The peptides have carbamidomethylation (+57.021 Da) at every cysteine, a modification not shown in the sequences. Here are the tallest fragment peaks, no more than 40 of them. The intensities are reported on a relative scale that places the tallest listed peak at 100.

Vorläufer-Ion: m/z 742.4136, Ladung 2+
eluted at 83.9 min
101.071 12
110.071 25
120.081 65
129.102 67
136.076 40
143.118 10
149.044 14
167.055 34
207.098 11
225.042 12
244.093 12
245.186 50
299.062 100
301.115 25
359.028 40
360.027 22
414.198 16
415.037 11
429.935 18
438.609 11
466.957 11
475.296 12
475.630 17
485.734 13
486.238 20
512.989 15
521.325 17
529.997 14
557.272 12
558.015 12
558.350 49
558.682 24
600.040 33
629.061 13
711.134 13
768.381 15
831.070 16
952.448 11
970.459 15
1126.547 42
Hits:
1) QDGIPTVGMAVGILL, 0.99
Calculated mass: 1482.8116 Da; Share of listed intensity explained: 24%; Backbone bonds with an ion: 7 of 14; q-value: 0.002; Protein: Cadherin-17 (Cdh17, Q9R100); Position in protein: 778-792; Taxon: Mus musculus; Observed mass: 1482.813 Da; Order not shown by the fragments: Q1-D2, P5-G8, M9-A10, V11-G12
Peaks accounted for: 101.07 (a1+) | 244.09 (b2+) | 245.19 (y2+) | 301.12 (b3+) | 414.20 (b4+) | 486.24 (internal PTVGM) | 557.27 (internal PTVGMA) | 768.38 (b8+) | 952.45 (b10-H2O+) | 970.46 (b10+) | 1126.55 (b12+)

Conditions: Sample organism: Mus musculus. Data were acquired on peptides that had not been treated with a protease. MS/MS acquired on Q Exactive.